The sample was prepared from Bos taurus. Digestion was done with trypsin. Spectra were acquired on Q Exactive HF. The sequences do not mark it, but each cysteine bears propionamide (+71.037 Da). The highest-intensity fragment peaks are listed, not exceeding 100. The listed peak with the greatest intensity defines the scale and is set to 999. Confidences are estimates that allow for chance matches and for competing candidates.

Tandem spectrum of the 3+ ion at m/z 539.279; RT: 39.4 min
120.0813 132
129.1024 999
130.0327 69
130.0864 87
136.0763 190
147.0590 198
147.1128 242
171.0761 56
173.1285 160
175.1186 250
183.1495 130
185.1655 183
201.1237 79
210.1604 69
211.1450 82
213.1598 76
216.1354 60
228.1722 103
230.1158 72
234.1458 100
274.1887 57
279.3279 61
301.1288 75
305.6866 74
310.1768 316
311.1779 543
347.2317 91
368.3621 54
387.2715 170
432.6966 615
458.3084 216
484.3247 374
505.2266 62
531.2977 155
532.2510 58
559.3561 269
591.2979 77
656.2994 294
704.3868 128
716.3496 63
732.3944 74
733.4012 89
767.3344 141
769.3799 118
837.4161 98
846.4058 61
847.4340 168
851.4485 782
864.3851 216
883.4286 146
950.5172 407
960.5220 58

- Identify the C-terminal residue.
  R (arginine).

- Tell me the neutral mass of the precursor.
  Result 1614.815 Da; calc: (m/z − 1.00728) × 3.

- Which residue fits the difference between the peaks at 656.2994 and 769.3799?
  Observed difference: 113.0805. Matching residue: leucine or isoleucine (L/I). Residue mass: 113.0841.

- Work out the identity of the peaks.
  175.1186: y1 +R; 274.1887: y2 +V; 387.2715: y3 +I; 458.3084: y4 +A; 559.3561: y5 +T; 733.4012: y6 +C; 960.5220: y9 +LGG; 656.2994: b6; 769.3799: b7 +L; 883.4286: b9 +GG

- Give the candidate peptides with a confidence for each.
  * DGRPTELGGCTAIVR: secure, 99%
Another precursor seems to contribute: KVFIEDISK, charge 2, m/z 539.81; its peaks: 147.1128: y1; 228.1722: b2; 234.1458: y2; 347.2317: y3; 591.2979: y5; 704.3868: y6; 732.3944: b6; 851.4485: y7; 950.5172: y8